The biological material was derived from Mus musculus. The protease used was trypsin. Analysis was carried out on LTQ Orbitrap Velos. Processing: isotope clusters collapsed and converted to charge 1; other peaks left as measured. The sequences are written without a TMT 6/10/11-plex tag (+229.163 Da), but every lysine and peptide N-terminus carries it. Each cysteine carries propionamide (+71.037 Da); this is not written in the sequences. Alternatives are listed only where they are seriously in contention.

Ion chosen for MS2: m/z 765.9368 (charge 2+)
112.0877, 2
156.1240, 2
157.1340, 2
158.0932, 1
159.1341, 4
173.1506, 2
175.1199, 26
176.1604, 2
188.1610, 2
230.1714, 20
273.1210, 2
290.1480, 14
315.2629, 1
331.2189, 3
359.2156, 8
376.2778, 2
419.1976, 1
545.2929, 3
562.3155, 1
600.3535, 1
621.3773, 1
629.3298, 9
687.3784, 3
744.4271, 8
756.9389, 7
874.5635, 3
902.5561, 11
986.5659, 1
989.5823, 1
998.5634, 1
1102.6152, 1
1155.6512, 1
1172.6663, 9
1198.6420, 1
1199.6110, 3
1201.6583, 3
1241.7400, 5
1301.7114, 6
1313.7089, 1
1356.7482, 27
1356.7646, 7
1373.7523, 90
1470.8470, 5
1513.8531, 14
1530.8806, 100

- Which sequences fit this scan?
  EWKPLEDR, very high, 99%

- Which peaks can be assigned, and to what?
  immonium R-NH3 112.0877, y1-NH3+ 158.0932, y1+ 175.1199, cleaved tag 230.1714, y2-NH3+ 273.1210, y2+ 290.1480, a1+ 331.2189, b1+ 359.2156, b2+ 545.2929, b6++ 621.3773, y5+ 629.3298, prec-H2O++ 756.9389, a3+ 874.5635, b3+ 902.5561, y7-NH3+ 1155.6512, y7+ 1172.6663, b6+ 1241.7400, b7+ 1356.7646, prec+ 1530.8806

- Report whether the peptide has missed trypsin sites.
  No missed cleavages.